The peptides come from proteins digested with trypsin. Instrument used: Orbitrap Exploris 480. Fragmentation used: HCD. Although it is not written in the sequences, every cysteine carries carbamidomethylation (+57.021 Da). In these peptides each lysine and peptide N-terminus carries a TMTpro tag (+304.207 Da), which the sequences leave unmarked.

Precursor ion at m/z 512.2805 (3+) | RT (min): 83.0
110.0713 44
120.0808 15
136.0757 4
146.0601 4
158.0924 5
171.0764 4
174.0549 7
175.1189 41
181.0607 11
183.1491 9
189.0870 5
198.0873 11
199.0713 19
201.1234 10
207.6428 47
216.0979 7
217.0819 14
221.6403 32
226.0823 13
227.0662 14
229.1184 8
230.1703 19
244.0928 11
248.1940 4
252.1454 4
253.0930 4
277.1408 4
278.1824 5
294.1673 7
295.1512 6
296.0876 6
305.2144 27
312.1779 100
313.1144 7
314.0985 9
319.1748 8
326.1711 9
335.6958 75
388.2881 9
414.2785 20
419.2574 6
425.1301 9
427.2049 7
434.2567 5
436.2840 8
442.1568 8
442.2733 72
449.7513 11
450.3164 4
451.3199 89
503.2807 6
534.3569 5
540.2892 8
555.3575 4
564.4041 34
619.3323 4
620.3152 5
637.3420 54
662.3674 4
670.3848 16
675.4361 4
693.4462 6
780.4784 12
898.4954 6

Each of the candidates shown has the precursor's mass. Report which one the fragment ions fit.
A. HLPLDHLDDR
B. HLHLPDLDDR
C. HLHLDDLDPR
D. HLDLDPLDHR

(D)
Ion matches (b and y): 5 for A, 5 for B, 5 for C and 14 for D.

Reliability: secure
Peak annotations: 312.1779 y2, 335.6958 b3 2+, 442.2733 b1, 637.3420 y5, 110.0713 immonium H, 175.1189 y1, 221.6403 b1 2+, 305.2144 tag ion, 414.2785 a1, 670.3848 b3, 449.7513 b5 2+, 201.1234 internal LD-CO, 326.1711 internal LDP, 229.1184 internal LD, 540.2892 y4, 319.1748 y5 2+, 294.1673 y2-H2O, 427.2049 y3, 295.1512 y2-NH3, 898.4954 b5, 278.1824 b2 2+, 620.3152 y5-NH3, 158.0924 y1-NH3, 555.3575 b2, 253.0930 internal DH, 619.3323 y5-H2O